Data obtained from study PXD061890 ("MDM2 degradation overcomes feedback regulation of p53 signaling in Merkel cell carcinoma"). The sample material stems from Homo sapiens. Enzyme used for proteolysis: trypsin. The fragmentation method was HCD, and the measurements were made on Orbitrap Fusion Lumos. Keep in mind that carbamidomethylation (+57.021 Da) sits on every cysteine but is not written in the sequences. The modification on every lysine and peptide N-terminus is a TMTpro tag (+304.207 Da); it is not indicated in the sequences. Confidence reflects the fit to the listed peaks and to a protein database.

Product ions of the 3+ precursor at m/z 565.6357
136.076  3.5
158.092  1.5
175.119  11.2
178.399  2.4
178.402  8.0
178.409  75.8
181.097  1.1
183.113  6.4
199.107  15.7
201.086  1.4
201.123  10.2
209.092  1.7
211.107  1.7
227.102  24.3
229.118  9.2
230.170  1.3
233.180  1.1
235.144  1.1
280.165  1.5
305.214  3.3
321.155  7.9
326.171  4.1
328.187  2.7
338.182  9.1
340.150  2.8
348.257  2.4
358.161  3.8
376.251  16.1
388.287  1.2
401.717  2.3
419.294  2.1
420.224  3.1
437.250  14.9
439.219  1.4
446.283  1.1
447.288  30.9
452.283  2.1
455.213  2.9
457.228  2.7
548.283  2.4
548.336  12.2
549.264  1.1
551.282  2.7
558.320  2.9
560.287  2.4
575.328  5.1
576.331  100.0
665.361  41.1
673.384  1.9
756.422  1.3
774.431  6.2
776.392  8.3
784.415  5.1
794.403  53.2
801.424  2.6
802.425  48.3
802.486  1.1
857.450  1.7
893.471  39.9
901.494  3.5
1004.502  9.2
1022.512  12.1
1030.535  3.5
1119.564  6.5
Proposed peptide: AAEPEVEVEVYR - 0.99
Elemental formula: C69[13C]7H120N16[15N]2O25
Cleavages seen: 10 of 11
Order not shown by the fragments: V8-E9
Ion assignments: b3 (576.331) | y6 (794.403) | b5 (802.425) | y5 (665.361) | y7 (893.471) | b2 (447.288) | internal EP (227.102) | b1 (376.251) | internal EP-CO (199.107) | y3 (437.250) | a3 (548.336) | y8 (1022.512) | y1 (175.119) | internal EV-CO (201.123) | y8-H2O (1004.502) | internal EV (229.118) | y2 (338.182) | y6-H2O (776.392) | y2-NH3 (321.155) | y9 (1119.564) | a5 (774.431) | b5-H2O (784.415) | internal PEV (326.171) | internal EVE (358.161) | imm(Y) (136.076) | b6 (901.494) | b7 (1030.535) | whole tag (305.214) | y3-NH3 (420.224) | internal EPEV (455.213) | b3-H2O (558.320) | internal EVE-H2O (340.150) | internal VEV (328.187) | internal EVEV (457.228) | y9-H2O^2 (551.282) | y9^2 (560.287) | y4-H2O (548.283) | a1 (348.257) | a2 (419.294) | b4 (673.384) | internal EV-H2O (211.107) | internal EP-H2O (209.092) | y1-NH3 (158.092) | internal AE (201.086) | y4-NH3 (549.264)